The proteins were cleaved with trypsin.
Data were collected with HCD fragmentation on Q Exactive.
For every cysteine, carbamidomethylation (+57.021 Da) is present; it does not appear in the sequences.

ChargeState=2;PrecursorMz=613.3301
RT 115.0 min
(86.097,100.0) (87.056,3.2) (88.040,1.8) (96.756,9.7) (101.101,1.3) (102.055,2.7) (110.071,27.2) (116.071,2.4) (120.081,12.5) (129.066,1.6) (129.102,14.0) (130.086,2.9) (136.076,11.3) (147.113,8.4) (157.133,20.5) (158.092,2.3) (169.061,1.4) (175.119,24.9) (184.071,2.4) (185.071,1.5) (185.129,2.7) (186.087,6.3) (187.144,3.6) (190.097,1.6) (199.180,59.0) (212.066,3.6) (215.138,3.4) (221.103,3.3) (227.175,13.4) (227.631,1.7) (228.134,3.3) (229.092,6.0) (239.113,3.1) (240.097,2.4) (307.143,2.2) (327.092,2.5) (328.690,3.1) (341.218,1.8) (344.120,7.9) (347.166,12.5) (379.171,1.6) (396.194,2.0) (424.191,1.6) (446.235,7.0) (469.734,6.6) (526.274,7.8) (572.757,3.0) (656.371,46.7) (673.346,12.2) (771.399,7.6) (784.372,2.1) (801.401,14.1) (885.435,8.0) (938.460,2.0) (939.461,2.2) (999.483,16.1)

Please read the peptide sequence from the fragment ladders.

At charge 2+, a precursor m/z of 613.3301 gives a neutral mass of 1224.646 Da.

The y ions, taken from the C-terminus, build up from water plus a proton (19.018):
y1 175.119: +156.101 = R
y3 347.166: +172.047 = a gap that may be D + G (this step gives no order)
y4 446.235: +99.069 = V
y6 656.371: +210.136 = a gap that may be L/I + P (this step gives no order)
y7 771.399: +115.028 = D
y8 885.435: +114.036 = N
y9 999.483: +114.048 = N
From the end of the y ladder to the whole peptide (MH+): 226.17 = a mass that would fit L/I + L/I

b ladder from the N-terminus, baseline proton = 1.007:
b2 227.175: +226.168 = a mass that would fit L/I + L/I
b3 341.218: +114.043 = N

That gives <gap 226.168>NND<gap 210.136>V<gap 172.047>R; these steps do not settle the rest.

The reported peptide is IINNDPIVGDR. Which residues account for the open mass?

- II: calculated 226.168, observed 226.168
- PI: calculated 210.137, observed 210.136
- GD: calculated 172.048, observed 172.047
Total: 1224.646 Da calculated, 1224.646 Da from the precursor.

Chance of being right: 0.99
Fragment matches: {"imm L/I": 86.097, "a2": 199.180, "y6": 656.371, "y1": 175.119, "y9": 999.483, "b2": 227.175, "y3": 347.166, "y8": 885.435, "internal NND": 344.120, "y7": 771.399, "y4": 446.235, "internal NN": 229.092, "internal IN": 228.134, "imm N": 87.056, "y6++": 328.690, "y1-NH3": 158.092, "b3": 341.218, "imm D": 88.040}
Probable second peptide in the scan: ANTHQFGFFR, 2+, precursor 612.80. Ions: b2 186.087, b4 424.191, y4 526.274, y5 673.346, y6 801.401, y7 938.460